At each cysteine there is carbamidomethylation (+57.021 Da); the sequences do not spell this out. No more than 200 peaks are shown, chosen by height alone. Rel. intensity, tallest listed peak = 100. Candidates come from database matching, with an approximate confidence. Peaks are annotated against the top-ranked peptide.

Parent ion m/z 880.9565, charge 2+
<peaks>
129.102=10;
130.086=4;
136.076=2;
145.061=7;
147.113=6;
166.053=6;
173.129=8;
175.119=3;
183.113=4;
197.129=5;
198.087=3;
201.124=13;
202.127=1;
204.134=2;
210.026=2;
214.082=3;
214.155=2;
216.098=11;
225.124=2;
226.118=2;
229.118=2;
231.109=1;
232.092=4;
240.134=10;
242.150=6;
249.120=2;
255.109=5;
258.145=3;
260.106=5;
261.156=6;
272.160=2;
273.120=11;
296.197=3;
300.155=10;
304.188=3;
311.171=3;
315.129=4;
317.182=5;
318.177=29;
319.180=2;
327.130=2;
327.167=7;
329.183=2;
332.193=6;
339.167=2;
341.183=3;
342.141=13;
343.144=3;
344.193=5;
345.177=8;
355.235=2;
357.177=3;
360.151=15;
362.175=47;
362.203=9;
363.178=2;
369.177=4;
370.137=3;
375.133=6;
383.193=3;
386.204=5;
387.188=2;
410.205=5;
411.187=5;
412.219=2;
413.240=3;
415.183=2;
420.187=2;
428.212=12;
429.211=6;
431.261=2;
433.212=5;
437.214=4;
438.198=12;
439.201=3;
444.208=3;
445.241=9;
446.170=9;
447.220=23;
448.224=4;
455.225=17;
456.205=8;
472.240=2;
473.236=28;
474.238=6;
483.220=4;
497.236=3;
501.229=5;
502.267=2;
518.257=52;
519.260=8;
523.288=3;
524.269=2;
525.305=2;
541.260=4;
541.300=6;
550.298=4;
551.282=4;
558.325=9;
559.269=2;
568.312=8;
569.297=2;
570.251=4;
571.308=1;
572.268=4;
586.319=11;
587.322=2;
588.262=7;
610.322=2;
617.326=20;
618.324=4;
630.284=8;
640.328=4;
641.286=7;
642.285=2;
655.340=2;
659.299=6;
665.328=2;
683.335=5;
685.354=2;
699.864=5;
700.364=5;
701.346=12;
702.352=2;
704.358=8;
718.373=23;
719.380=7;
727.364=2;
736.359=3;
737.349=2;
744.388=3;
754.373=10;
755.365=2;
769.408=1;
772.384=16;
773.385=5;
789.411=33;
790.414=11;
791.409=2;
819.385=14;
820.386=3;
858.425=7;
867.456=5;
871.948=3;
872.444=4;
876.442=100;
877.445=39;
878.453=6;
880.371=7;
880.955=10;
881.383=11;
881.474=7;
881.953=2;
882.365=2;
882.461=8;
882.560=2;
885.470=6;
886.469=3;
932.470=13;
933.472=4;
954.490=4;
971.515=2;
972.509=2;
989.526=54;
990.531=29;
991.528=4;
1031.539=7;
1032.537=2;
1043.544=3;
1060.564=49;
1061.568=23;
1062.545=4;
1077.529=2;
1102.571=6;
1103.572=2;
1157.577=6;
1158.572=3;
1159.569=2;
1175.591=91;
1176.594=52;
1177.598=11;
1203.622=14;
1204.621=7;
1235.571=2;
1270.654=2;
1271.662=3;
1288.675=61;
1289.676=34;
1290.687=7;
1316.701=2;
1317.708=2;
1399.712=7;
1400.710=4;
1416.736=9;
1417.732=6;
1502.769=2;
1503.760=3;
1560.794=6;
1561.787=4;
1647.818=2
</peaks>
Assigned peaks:
147.113	y1+ +K
261.156	y2+ +N
318.177	y3+ +G
447.220	y4+ +E
518.257	y5+ +A
617.326	y6+ +V
718.373	y7+ +T
789.411	y8+ +A
876.442	y9+ +S
989.526	y10+ +L
1060.564	y11+ +A
1175.591	y12+ +D
1288.675	y13+ +L
1416.736	y14+ +Q
1503.760	y15+ +S
1560.794	y16+ +G
1647.818	y17+ +S
201.124	b2+ +LS
258.145	b3+ +G
345.177	b4+ +S
473.236	b5+ +Q
586.319	b6+ +L
701.346	b7+ +D
772.384	b8+ +A
885.470	b9+ +L
972.509	b10+ +S
1043.544	b11+ +A
129.102	y1-H2O+
130.086	y1-NH3+
429.211	y4-H2O+
501.229	y5-NH3+
858.425	y9-H2O+
971.515	y10-H2O+
1157.577	y12-H2O+
1270.654	y13-H2O+
1399.712	y14-NH3+
699.864	y14-H2O++
183.113	b2-H2O+
240.134	b3-H2O+
327.167	b4-H2O+
455.225	b5-H2O+
456.205	b5-NH3+
568.312	b6-H2O+
569.297	b6-NH3+
683.335	b7-H2O+
754.373	b8-H2O+
867.456	b9-H2O+
954.490	b10-H2O+
173.129	a2+
317.182	a4+
445.241	a5+
558.325	a6+
744.388	a8+
871.948	precursor-H2O++
872.444	precursor-NH3++
880.955	precursor++
145.061	internal SG
198.087	internal SQ-H2O
214.082	internal SGS-H2O
214.155	internal QL-CO
216.098	internal SQ
229.118	internal LD
232.092	internal SGS
242.150	internal QL
255.109	internal GSQ-H2O
272.160	internal ALS
273.120	internal GSQ
300.155	internal LDA
311.171	internal SQL-H2O
329.183	internal SQL
357.177	internal QLD
360.151	internal SGSQ
386.204	internal GSQL
387.188	internal DALS
413.240	internal LDAL
428.212	internal QLDA
444.208	internal SQLD
202.127	b2+ 13C
319.180	y3+ 13C
448.224	y4+ 13C
474.238	b5+ 13C
519.260	y5+ 13C
587.322	b6+ 13C
618.324	y6+ 13C
700.364	y14-H2O++ 13C
702.352	b7+ 13C
719.380	y7+ 13C
773.385	b8+ 13C
790.414	y8+ 13C
877.445	y9+ 13C
878.453	y9+ 13C2
886.469	b9+ 13C
990.531	y10+ 13C
991.528	y10+ 13C2
1061.568	y11+ 13C
1158.572	y12-H2O+ 13C
1159.569	y12-H2O+ 13C2
1176.594	y12+ 13C
1177.598	y12+ 13C2
1289.676	y13+ 13C
1290.687	y13+ 13C2
1400.710	y14-NH3+ 13C
1417.732	y14+ 13C
1561.787	y16+ 13C
Sequence: LSGSQLDALSATVAEGNK - firm, 99%
Chemical formula: C73H125N21O29 | Monoisotopic mass: 1759.8952 Da | Error: +1.8 ppm | Bond coverage: 17 of 17 | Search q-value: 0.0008 | Protein's organism: Synechocystis sp. | Neutral mass: 1759.898 Da | Peptide ends: one end was not made by the enzyme

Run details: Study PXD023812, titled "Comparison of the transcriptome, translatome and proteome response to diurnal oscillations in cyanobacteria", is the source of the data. Source species: Synechocystis sp. PCC 6803 substr. GT-I. Conditions of this sample: strain: PCC 6803 substrain GT-I; material: cells; medium: BG-11; setting: turbidostat photobioreactor, artificial day-night light regime, 7% CO2. Protease for the digest: trypsin. Spectra were acquired by HCD fragmentation; the instrument was Q Exactive HF.